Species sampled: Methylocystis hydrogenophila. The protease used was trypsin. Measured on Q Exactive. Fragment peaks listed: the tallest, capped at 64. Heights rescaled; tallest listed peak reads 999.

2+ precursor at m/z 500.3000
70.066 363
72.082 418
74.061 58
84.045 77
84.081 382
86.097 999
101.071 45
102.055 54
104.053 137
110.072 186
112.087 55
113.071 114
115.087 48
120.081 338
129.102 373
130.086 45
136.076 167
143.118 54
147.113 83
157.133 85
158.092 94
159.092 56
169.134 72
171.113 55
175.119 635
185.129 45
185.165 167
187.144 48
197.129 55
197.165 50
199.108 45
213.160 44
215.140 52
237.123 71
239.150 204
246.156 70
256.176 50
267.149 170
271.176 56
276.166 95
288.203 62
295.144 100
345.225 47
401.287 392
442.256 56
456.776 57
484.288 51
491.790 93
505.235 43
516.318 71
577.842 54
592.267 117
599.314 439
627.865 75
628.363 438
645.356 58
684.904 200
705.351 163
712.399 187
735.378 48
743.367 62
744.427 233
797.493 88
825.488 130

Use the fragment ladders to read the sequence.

Precursor (2+) at m/z 500.3000: neutral mass 998.585 Da.

y series, C-terminal residue first, counted from water plus a proton (19.018):
y1 175.119: +156.101 = R
y2 288.203: +113.084 = L/I
y3 401.287: +113.084 = L/I
y4 516.318: +115.031 = D
y5 645.356: +129.038 = E
y6 744.427: +99.071 = V
Last y -> MH+ (whole peptide): 255.17 = a gap that may be R + V (this step gives no order)

b series from the N-terminal end, starting value H+ (1.007):
b2 256.176: +255.169 = a gap that may be R + V (this step gives no order)
b4 484.288: +228.112 = a gap that may be D + L/I, or E + V, or M + P (this step gives no order)
b5 599.314: +115.026 = D
b6 712.399: +113.085 = L/I
b7 825.488: +113.089 = L/I
From the last b ion to the whole peptide (MH+ - H2O): 156.09 = R

Sequence with mass gaps: (255.169 Da)VEDLLR. Mass does not tell L from I, so L stands for either.

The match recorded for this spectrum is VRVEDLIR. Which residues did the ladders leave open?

- VR: calculated 255.170, observed 255.169
Total: 998.587 Da calculated, 998.585 Da from the precursor.

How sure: confident
Ion assignments: 72.082 imm(V); 84.045 imm(E-18); 86.097 imm(L/I); 102.055 imm(E); 112.087 imm(R-17); 158.092 y1-17; 175.119 y1; 239.150 b2-17; 256.176 b2; 271.176 y2-17; 288.203 y2; 401.287 y3; 442.256 y7-17^2; 484.288 b4; 491.790 p-17^2; 516.318 y4; 599.314 b5; 645.356 y5; 712.399 b6; 744.427 y6; 797.493 a7; 825.488 b7